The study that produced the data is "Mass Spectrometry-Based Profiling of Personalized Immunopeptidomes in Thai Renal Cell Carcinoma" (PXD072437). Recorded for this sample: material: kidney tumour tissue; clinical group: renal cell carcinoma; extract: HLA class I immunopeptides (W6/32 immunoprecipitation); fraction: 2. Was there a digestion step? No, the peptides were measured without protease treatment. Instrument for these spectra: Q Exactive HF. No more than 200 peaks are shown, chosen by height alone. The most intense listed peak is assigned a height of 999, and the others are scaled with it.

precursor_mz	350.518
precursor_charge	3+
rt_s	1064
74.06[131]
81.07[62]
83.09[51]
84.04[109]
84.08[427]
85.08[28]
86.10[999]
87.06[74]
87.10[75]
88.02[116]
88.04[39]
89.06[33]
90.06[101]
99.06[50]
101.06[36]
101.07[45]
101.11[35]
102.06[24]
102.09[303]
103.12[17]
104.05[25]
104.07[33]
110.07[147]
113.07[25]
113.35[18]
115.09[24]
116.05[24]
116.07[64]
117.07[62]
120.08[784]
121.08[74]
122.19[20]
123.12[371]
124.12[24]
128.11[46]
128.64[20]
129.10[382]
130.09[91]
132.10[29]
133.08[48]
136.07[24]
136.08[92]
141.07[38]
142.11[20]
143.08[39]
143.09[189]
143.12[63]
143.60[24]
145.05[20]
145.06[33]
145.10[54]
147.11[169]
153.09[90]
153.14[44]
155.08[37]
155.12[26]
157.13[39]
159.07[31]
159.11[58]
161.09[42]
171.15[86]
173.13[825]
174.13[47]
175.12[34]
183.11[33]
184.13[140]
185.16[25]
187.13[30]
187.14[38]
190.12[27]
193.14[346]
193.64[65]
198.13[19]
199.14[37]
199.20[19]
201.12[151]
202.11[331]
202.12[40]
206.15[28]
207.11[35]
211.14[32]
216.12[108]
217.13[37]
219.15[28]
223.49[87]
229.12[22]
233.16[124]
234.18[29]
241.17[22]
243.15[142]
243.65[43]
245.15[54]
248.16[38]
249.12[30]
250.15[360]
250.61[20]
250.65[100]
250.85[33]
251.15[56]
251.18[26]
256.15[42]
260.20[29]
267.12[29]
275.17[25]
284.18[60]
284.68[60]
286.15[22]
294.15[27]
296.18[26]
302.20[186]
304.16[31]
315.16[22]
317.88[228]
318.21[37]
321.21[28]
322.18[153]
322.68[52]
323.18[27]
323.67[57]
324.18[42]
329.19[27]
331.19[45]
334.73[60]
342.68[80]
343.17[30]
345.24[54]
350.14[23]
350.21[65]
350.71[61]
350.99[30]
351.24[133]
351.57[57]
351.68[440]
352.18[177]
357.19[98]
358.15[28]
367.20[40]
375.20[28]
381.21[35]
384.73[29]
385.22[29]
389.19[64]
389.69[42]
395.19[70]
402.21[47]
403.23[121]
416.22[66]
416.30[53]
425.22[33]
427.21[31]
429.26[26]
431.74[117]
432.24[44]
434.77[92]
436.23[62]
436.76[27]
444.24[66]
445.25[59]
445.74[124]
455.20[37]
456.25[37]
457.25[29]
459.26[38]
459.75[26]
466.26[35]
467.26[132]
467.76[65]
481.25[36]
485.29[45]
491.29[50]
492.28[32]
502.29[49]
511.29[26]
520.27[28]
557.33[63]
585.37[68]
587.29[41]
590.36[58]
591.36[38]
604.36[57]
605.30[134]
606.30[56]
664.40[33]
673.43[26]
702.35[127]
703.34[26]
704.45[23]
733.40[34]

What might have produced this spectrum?
SLFPGYHTK
Match probability: 0.95

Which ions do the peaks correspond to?
m/z 147.11: y1 +K
m/z 74.06: y1++
m/z 248.16: y2 +T
m/z 385.22: y3 +H
m/z 605.30: y5 +GY
m/z 702.35: y6 +P
m/z 425.22: y7++ +F
m/z 201.12: b2 +SL
m/z 129.10: y1-H2O
m/z 130.09: y1-NH3
m/z 116.07: y2-NH3++
m/z 367.20: y3-H2O
m/z 587.29: y5-H2O
m/z 342.68: y6-H2O++
m/z 183.11: b2-H2O
m/z 173.13: a2
m/z 358.15: GYH internal
m/z 455.20: PGYH internal
m/z 84.08: imm. K-NH3
m/z 86.10: imm. L/I
m/z 101.11: imm. K
m/z 110.07: imm. H
m/z 120.08: imm. F
m/z 136.08: imm. Y
m/z 87.10: imm. L/I isotope
m/z 121.08: imm. F isotope
m/z 174.13: a2 isotope
m/z 202.12: b2 isotope
m/z 606.30: y5 isotope